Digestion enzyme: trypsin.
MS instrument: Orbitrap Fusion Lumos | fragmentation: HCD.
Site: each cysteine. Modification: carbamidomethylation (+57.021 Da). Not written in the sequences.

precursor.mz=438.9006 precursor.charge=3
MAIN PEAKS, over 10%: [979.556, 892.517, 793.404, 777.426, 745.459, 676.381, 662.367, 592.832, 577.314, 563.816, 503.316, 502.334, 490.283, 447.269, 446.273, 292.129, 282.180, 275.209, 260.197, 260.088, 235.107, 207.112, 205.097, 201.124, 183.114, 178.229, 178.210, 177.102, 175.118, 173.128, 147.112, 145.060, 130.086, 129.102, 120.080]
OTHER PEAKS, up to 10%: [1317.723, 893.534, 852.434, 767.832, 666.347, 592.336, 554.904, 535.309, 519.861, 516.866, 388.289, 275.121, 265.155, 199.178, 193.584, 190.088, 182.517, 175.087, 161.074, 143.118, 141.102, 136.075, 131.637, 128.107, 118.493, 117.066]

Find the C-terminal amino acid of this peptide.
Lysine [K].

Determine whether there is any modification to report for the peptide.
Yes. Modification entry: a diglycine remnant of ubiquitin on K6.

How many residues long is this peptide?
10 amino acid residues.

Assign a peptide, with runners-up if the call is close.
#1 MGFSFK[GG]DIKK [firm]

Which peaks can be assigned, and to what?
imm(F) = 120.080, y1-H2O = 129.102, y1-NH3 = 130.086, y1 = 147.112, a2 = 161.074, y2 = 275.209, int(GFS) = 292.129, y3 = 388.289, y7 2+ = 490.283, y4 = 503.316, y8 2+ = 563.816, y9 2+ = 592.336, y9 2+ isotope = 592.832, y5 = 745.459, y6 = 892.517, y7 = 979.556

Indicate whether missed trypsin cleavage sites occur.
Number missed: 1, directly after K9.

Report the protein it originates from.
E3 ubiquitin-protein ligase XIAP (XIAP, P98170), residues 382 to 391.

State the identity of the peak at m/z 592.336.
What appears at m/z 592.336 is y9 2+, namely the last 9 residues (GFSFKDIKK), charge 2+.